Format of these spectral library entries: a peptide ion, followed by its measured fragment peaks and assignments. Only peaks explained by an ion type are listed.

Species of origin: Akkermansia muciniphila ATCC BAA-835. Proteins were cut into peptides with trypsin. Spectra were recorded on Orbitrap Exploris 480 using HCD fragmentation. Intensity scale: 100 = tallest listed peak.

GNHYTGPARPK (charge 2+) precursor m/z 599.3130
[110.071,19] "imm H"
[129.102,14] "y1-H2O+"
[147.113,8] "y1+"
[226.155,15] "y2-H2O+"
[244.165,83] "y2+"
[281.136,5] "a3+"
[291.119,17] "b3-H2O+"
[292.101,9] "b3-NH3+"
[301.129,7] "internal-HY"
[309.130,30] "b3+"
[444.197,6] "a4+"
[455.163,4] "b4-NH3+"
[472.194,11] "b4+"
[477.735,5] "b9++"
[513.778,26] "y9++"
[568.357,10] "y5+"
[573.245,6] "b5+"
[590.307,56] "precursor-H2O++"
[590.802,48] "precursor-NH3++"
[625.377,26] "y6+"
[726.424,66] "y7+"
[872.467,4] "y8-NH3+"
[889.489,44] "y8+"
[936.455,23] "b9-H2O+"
[954.464,100] "b9+"
Assignment confidence: 0.99

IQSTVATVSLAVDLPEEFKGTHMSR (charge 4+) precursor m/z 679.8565
[101.071,7] "imm Q"
[102.055,8] "imm E"
[104.053,16] "imm M"
[110.071,11] "imm H"
[120.081,13] "imm F"
[143.118,17] "internal-VA-CO"
[171.114,11] "internal-VA"
[173.128,15] "internal-TV-CO"
[175.119,7] "y1+"
[201.123,19] "internal-TV"
[242.150,19] "b2+"
[272.161,7] "internal-TVA"
[286.140,17] "internal-AVD"
[356.144,9] "internal-PEE"
[529.296,8] "b5+"
[631.305,8] "y5+"
[659.813,100] "y11++"
[683.374,17] "b7-H2O+"
[688.319,24] "y6+"
[701.384,7] "b7+"
[707.350,39] "y12-H2O++"
[716.357,39] "y12++"
[773.871,46] "y13++"
[816.417,11] "y7+"
[823.404,48] "y14++"
[858.923,68] "y15++"
[869.474,20] "b9-H2O+"
[915.461,20] "y16++"
[958.982,28] "y17++"
[963.480,13] "y8+"
[1318.619,43] "y11+"
Assignment confidence: 0.99

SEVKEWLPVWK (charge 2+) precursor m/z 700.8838
[129.102,100] "y1-H2O+"
[130.086,11] "y1-NH3+"
[147.113,22] "y1+"
[159.091,33] "imm W"
[169.135,6] "internal-PV-CO"
[189.087,13] "a2+"
[197.129,9] "internal-PV"
[217.082,42] "b2+"
[228.171,15] "internal-VK"
[315.182,5] "y2-H2O+"
[316.162,10] "y2-NH3+"
[333.192,54] "y2+"
[383.208,7] "internal-PVW"
[432.264,6] "y3+"
[529.313,72] "y4+"
[543.311,29] "y8++"
[555.276,7] "b5-H2O+"
[557.312,10] "internal-KEWL"
[573.289,19] "b5+"
[592.846,23] "y9++"
[642.399,14] "y5+"
[691.875,5] "precursor-H2O++"
[692.379,6] "precursor-H2O++ 13C"
[759.373,9] "b6+"
[828.475,29] "y6+"
[872.453,36] "b7+"
[939.512,9] "y7-H2O+"
[957.520,51] "y7+"
[1068.572,25] "b9+"
[1085.613,26] "y8+"
[1184.677,7] "y9+"
Assignment confidence: 0.99

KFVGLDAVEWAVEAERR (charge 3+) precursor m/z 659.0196
[101.107,5] "a1+"
[102.055,7] "imm E"
[120.081,16] "imm F"
[143.118,22] "internal-GL-CO"
[159.092,4] "imm W"
[166.114,6] "y2++"
[171.113,13] "internal-GL"
[175.119,11] "y1+"
[259.145,4] "b2-NH3+"
[276.171,7] "b2+"
[300.156,4] "internal-LDA"
[331.220,5] "y2+"
[357.229,5] "b3-H2O+"
[375.241,6] "b3+"
[508.765,6] "y8++"
[531.301,5] "y4+"
[653.343,12] "precursor-NH3+++"
[715.855,13] "y12++"
[772.393,9] "y13++"
[800.908,79] "y14++"
[813.425,4] "y7-NH3+"
[850.442,100] "y15++"
[923.976,79] "y16++"
[1128.549,8] "y9-NH3+"
[1145.602,5] "b10+"
Assignment confidence: 0.99

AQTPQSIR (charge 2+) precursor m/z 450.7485
[172.108,3] "a2+"
[175.119,10] "y1+"
[183.076,20] "b2-NH3+"
[200.103,43] "b2+"
[226.121,2] "internal-PQ"
[284.123,5] "b3-NH3+"
[300.677,22] "y5++"
[342.195,11] "y6-H2O++"
[351.201,6] "y6++"
[375.236,9] "y3+"
[406.225,5] "y7-H2O++"
[441.747,3] "precursor-H2O++"
[503.293,11] "y4+"
[583.321,4] "y5-NH3+"
[600.346,100] "y5+"
[683.387,3] "y6-H2O+"
[701.394,70] "y6+"
[812.425,8] "y7-NH3+"
Assignment confidence: 0.99